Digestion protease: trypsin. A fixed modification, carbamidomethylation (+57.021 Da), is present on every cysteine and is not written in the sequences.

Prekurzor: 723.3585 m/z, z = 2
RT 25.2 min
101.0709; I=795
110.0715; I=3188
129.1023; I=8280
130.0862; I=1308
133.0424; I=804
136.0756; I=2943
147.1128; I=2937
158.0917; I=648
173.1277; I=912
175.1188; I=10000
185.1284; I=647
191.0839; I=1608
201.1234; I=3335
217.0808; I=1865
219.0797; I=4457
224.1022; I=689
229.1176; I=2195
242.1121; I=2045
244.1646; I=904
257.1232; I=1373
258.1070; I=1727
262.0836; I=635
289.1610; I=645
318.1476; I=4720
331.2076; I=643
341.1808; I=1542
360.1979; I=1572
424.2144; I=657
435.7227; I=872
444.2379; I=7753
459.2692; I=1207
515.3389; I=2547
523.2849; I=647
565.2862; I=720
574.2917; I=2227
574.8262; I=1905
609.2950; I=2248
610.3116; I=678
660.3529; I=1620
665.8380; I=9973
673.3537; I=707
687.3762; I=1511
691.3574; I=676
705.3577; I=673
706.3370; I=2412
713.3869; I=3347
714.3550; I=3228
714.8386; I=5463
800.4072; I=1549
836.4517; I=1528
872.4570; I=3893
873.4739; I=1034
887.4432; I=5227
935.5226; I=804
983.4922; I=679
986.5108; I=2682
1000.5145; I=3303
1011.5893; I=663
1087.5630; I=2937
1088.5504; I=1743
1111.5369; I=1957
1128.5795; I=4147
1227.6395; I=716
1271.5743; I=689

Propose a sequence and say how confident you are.
1) M(ox)AVQQGQIDVANR, 99%

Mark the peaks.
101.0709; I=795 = Q immonium
110.0715; I=3188 = ?
129.1023; I=8280 = ?
130.0862; I=1308 = ?
133.0424; I=804 = ?
136.0756; I=2943 = ?
147.1128; I=2937 = ?
158.0917; I=648 = y1-NH3
173.1277; I=912 = ?
175.1188; I=10000 = y1
185.1284; I=647 = ?
191.0839; I=1608 = a2
201.1234; I=3335 = ?
217.0808; I=1865 = ?
219.0797; I=4457 = b2
224.1022; I=689 = ?
229.1176; I=2195 = ?
242.1121; I=2045 = ?
244.1646; I=904 = ?
257.1232; I=1373 = ?
258.1070; I=1727 = ?
262.0836; I=635 = ?
289.1610; I=645 = y2
318.1476; I=4720 = b3
331.2076; I=643 = ?
341.1808; I=1542 = ?
360.1979; I=1572 = y3
424.2144; I=657 = ?
435.7227; I=872 = ?
444.2379; I=7753 = ?
459.2692; I=1207 = y4
515.3389; I=2547 = ?
523.2849; I=647 = ?
565.2862; I=720 = ?
574.2917; I=2227 = y5
574.8262; I=1905 = ?
609.2950; I=2248 = ?
610.3116; I=678 = ?
660.3529; I=1620 = ?
665.8380; I=9973 = ?
673.3537; I=707 = ?
687.3762; I=1511 = y6
691.3574; I=676 = p-CH4SO++
705.3577; I=673 = ?
706.3370; I=2412 = ?
713.3869; I=3347 = ?
714.3550; I=3228 = p-H2O++
714.8386; I=5463 = ?
800.4072; I=1549 = ?
836.4517; I=1528 = ?
872.4570; I=3893 = y8
873.4739; I=1034 = ?
887.4432; I=5227 = ?
935.5226; I=804 = ?
983.4922; I=679 = y9-NH3
986.5108; I=2682 = ?
1000.5145; I=3303 = y9
1011.5893; I=663 = ?
1087.5630; I=2937 = ?
1088.5504; I=1743 = ?
1111.5369; I=1957 = y10-NH3
1128.5795; I=4147 = y10
1227.6395; I=716 = y11
1271.5743; I=689 = ?

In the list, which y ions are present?
y1, y2, y3, y4, y5, y6, y8, y9, y10 and y11.

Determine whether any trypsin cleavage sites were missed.
No missed cleavages.